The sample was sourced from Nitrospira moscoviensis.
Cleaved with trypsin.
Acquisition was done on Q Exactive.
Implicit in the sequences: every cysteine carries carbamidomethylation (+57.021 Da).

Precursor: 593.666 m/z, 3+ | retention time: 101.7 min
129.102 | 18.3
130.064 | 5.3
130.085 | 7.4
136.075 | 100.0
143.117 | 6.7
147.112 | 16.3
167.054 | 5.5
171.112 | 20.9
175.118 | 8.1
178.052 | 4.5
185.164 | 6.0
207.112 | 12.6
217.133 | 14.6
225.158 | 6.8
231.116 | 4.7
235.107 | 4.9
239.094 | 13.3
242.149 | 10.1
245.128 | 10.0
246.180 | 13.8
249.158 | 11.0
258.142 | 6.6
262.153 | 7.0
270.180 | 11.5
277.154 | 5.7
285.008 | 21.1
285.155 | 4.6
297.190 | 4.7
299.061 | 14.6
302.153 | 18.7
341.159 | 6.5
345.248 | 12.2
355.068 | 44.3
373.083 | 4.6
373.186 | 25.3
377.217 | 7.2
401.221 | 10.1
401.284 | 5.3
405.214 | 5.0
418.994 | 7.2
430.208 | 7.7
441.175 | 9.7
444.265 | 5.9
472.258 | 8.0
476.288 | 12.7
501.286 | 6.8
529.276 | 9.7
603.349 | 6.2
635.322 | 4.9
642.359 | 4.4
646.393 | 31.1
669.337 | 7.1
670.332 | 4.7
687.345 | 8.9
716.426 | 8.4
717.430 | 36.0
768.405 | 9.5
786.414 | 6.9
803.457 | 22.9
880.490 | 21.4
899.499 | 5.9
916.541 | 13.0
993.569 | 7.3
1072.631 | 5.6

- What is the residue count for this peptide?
  Residue count: 17.

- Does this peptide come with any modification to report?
  None.

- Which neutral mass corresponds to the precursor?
  Taking the proton mass 1.00728 off the m/z and then multiplying by 3 gives 1777.976 Da.

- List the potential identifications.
  LGSPFQGVLYAGLMVVK 99%

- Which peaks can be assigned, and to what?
  147.112 -> y1, 246.180 -> y2, 345.248 -> y3, 476.288 -> y4, 646.393 -> y6, 717.430 -> y7, 880.490 -> y8, 993.569 -> y9, 171.112 -> b2, 258.142 -> b3, 687.345 -> b7, 786.414 -> b8, 899.499 -> b9, 129.102 -> y1-H2O, 130.085 -> y1-NH3, 669.337 -> b7-H2O, 768.405 -> b8-H2O, 143.117 -> a2, 207.112 -> int YA-CO, 217.133 -> int PF-CO, 231.116 -> int MV, 235.107 -> int YA, 242.149 -> int AGL, 245.128 -> int PF, 249.158 -> int LY-CO, 270.180 -> int GVL, 277.154 -> int LY, 285.155 -> int QGV, 302.153 -> int GLM, 373.186 -> int PFQ, 401.221 -> int GLMV, 405.214 -> int LYAG, 430.208 -> int PFQG, 529.276 -> int PFQGV, 642.359 -> int PFQGVL, 136.075 -> Imm-Y

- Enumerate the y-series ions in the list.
  y1, y2, y3, y4, y6, y7, y8 and y9.

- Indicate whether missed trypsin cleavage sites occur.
  No.